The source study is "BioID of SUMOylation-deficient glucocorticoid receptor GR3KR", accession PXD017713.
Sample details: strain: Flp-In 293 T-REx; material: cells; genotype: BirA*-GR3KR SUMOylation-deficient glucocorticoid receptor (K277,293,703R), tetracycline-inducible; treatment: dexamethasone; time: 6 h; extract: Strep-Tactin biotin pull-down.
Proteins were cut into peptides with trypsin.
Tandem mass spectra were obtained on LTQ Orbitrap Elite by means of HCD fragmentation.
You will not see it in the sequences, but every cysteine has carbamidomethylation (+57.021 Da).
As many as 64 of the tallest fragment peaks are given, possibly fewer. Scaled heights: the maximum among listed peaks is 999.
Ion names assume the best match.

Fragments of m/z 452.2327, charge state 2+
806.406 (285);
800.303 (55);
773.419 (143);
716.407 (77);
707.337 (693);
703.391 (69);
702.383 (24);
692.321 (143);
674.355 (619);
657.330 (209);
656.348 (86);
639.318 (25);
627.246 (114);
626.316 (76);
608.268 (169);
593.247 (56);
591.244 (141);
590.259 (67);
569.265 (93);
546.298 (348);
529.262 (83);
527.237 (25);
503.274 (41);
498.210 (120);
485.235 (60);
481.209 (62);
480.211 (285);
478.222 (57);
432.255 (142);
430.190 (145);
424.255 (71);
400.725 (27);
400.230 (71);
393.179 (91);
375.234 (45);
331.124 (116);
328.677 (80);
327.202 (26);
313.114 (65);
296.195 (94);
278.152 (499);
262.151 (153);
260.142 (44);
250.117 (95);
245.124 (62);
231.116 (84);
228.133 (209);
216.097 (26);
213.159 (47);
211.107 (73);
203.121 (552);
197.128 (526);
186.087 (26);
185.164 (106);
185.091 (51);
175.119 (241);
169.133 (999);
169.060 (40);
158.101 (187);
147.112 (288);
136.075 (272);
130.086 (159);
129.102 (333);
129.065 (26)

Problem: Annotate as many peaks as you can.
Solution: 147.112 is y1 +K | 278.152 is y2 +M | 393.179 is y3 +D | 480.211 is y4 +S | 608.268 is y5 +Q | 707.337 is y6 +V | 806.406 is y7 +V | 197.128 is b2 +PV | 296.195 is b3 +V | 424.255 is b4 +Q | 626.316 is b6 +SD | 129.102 is y1-H2O | 130.086 is y1-NH3 | 260.142 is y2-H2O | 590.259 is y5-H2O | 591.244 is y5-NH3 | 169.133 is a2 | 216.097 is internal QS | 228.133 is internal VQ | 313.114 is internal QSD-H2O | 327.202 is internal VVQ | 331.124 is internal QSD | 430.190 is internal VQSD

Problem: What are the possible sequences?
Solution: PVVQSDMK - confident, 99%

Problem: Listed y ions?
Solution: y1, y2, y3, y4, y5, y6 and y7.